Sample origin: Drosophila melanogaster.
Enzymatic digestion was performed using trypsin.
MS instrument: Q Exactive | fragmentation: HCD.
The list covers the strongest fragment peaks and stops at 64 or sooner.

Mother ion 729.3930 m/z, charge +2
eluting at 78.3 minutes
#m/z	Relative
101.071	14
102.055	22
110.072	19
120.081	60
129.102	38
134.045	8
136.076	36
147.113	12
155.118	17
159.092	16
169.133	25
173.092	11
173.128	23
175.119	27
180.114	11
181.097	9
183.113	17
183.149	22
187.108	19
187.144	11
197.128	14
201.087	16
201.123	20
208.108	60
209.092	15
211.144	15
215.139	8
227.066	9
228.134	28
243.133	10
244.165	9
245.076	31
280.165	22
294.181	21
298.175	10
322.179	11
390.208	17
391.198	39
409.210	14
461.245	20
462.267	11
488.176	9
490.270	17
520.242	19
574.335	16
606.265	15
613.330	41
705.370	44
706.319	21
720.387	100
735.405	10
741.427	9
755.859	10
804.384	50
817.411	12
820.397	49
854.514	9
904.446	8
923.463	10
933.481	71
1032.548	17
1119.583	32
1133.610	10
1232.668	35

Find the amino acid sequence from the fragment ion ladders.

Precursor m/z 729.3930 at 2+ works out to 1456.771 Da neutral mass.

y ions, from the C-terminus, starting at water plus a proton (19.018):
y1 175.119: +156.101 = R
y(n) 390.208: +215.089 = a gap (could be N + T, or Q + S, in either order)
y(n) 461.245: +71.037 = A
y(n) 574.335: +113.090 = L/I
y(n) 705.370: +131.035 = M
y(n) 820.397: +115.027 = D
y(n) 933.481: +113.084 = L/I
y(n) 1032.548: +99.067 = V
y(n) 1119.583: +87.035 = S
y(n) 1232.668: +113.085 = L/I
Whole peptide (MH+) minus the last y ion: 225.11 = a gap (could be P + Q, in either order)

That gives [gap 225.11]LSVLDMLA[gap 215.089]R; these steps do not settle the rest. I and L are not distinguished.

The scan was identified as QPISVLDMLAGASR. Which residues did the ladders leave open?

225.11: QP, 225.111 by calculation
215.089: GAS, 215.091 by calculation
Peptide mass: 1456.771 Da (calculated).

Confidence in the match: secure
Assigned peaks: 175.119 y1 +R | 390.208 y4 +GAS | 461.245 y5 +A | 574.335 y6 +L | 705.370 y7 +M | 820.397 y8 +D | 933.481 y9 +L | 1032.548 y10 +V | 1119.583 y11 +S | 1232.668 y12 +I | 208.108 b2-H2O | 209.092 b2-NH3 | 322.179 b3-NH3 | 409.210 b4-NH3 | 735.405 b7-H2O | 101.071 a1 | 720.387 parent-H2O 2+ | 280.165 internal-PIS-H2O | 298.175 internal-PIS